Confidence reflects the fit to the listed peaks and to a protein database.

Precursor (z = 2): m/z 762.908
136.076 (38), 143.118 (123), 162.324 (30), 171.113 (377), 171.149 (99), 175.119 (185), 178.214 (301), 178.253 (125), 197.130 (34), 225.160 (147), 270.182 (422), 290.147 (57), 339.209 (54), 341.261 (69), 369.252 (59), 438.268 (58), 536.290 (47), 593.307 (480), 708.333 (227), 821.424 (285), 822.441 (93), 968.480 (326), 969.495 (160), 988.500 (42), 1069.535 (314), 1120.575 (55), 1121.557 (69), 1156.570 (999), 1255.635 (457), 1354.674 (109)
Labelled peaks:
175.119: y1 +R
290.147: y2 +D
536.290: y4 +FV
1069.535: y9
1156.570: y10 +S
1255.635: y11 +V
171.113: b2 +VA
270.182: b3 +V
369.252: b4 +V
438.268: b5-H2O
143.118: a2
Possible sequences: {"VAVVSAFLDSFVDR": "99%"}
Mods: none; Elemental formula: C70H109N17O21; Monoisotopic mass: 1523.7984 Da; Explained intensity: 53%; Cleavages seen: 7 of 13; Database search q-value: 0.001; From protein: Uncharacterized protein (I4F81_001679, A0ACC3BMA6); Protein positions: 64-77

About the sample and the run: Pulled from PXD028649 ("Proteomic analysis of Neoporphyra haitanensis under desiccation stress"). The sample comes from Pyropia haitanensis. Sample details: material: thalli; treatment: desiccation to 5% relative water content. The protease here was trypsin. Setup: Orbitrap Fusion Lumos, HCD.